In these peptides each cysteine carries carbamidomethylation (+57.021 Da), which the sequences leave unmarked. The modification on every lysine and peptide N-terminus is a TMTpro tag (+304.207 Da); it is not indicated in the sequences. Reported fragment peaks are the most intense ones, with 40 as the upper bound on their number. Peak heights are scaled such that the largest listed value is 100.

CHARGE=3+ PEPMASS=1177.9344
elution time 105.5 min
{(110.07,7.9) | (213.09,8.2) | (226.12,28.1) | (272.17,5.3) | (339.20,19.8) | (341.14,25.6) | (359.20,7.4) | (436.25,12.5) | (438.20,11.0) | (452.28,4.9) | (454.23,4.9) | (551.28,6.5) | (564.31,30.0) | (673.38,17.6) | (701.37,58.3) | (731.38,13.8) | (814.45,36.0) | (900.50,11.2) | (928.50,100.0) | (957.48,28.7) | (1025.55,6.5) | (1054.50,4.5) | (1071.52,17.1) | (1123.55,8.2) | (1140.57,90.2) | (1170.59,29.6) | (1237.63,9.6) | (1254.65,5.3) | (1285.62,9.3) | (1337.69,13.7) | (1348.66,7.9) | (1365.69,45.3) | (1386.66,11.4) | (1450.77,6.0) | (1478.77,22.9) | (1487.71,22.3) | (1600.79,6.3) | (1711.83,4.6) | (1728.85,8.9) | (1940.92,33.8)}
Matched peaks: 272.17 is y2 +PR; 359.20 is y3 +S; 731.38 is y6 +CLV; 957.48 is y8 +PE; 1071.52 is y9 +N; 1170.59 is y10 +V; 1285.62 is y11 +D; 1386.66 is y12 +T; 1487.71 is y13 +T; 1600.79 is y14 +I; 1728.85 is y15 +Q; 1940.92 is y17 +PD; 436.25 is b1 +M; 564.31 is b2 +Q; 701.37 is b3 +H; 814.45 is b4 +L; 928.50 is b5 +N; 1025.55 is b6 +P; 1140.57 is b7 +D; 1237.63 is b8 +P; 1365.69 is b9 +Q; 1478.77 is b10 +L; 1054.50 is y9-NH3; 1711.83 is y15-NH3; 1123.55 is b7-NH3; 1348.66 is b9-NH3; 673.38 is a3; 900.50 is a5; 1337.69 is a9; 1450.77 is a10; 213.09 is internal PD; 226.12 is internal PQ; 339.20 is internal PQL; 341.14 is internal DPQ; 438.20 is internal PDPQ; 452.28 is internal PQLI; 454.23 is internal DPQL; 551.28 is internal PDPQL; 110.07 is immonium H
Candidate peptides:
  MQHLNPDPQLIPDQITTDVNPECLVSPR (near certain)
Calculated mass: 3530.7822 Da
Intensity explained: 99%
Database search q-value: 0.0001
Residues whose order the peaks leave open: P12-D13, P21-E22, C23-V25, P27-R28

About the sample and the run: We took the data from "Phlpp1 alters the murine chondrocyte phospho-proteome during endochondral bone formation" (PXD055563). Species of origin: Mus musculus. Sample conditions: material: chondrocytes; extract: total protein (unenriched); fraction: 11. Proteins were cut into peptides with trypsin. Measured on Orbitrap Fusion Lumos.